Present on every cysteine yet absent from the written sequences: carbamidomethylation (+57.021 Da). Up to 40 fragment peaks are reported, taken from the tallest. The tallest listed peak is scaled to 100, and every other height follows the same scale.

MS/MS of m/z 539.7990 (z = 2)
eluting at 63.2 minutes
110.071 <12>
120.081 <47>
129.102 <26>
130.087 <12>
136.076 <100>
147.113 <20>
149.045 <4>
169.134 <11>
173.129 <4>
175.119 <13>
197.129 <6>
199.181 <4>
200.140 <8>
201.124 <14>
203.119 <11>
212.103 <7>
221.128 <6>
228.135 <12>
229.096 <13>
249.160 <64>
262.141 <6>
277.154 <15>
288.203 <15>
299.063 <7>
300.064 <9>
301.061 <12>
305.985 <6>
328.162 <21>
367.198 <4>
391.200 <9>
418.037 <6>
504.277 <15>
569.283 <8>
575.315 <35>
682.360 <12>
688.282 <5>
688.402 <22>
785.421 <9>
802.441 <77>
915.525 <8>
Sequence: YLNLASELR, probability 99%
Calculated mass: 1077.5819 Da; Error: +1.5 ppm; Explained intensity: 58%; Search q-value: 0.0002; Stretches of unproven order: S6-E7
What each peak is: [(136.08, "Y immonium"), (175.12, "y1"), (200.14, "internal-LN-CO"), (228.14, "internal-LN"), (249.16, "a2"), (277.15, "b2"), (288.20, "y2"), (391.20, "b3"), (504.28, "b4"), (575.32, "b5"), (688.40, "y6"), (785.42, "y7-NH3"), (802.44, "y7"), (915.53, "y8")]

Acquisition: The sample was prepared from Clostridioides difficile 630. Conditions of this sample: strain: 630; material: spores; extract: total spore proteins, urea 8 M. The peptides come from proteins digested with trypsin. Note that the data were acquired on Q Exactive HF with HCD fragmentation.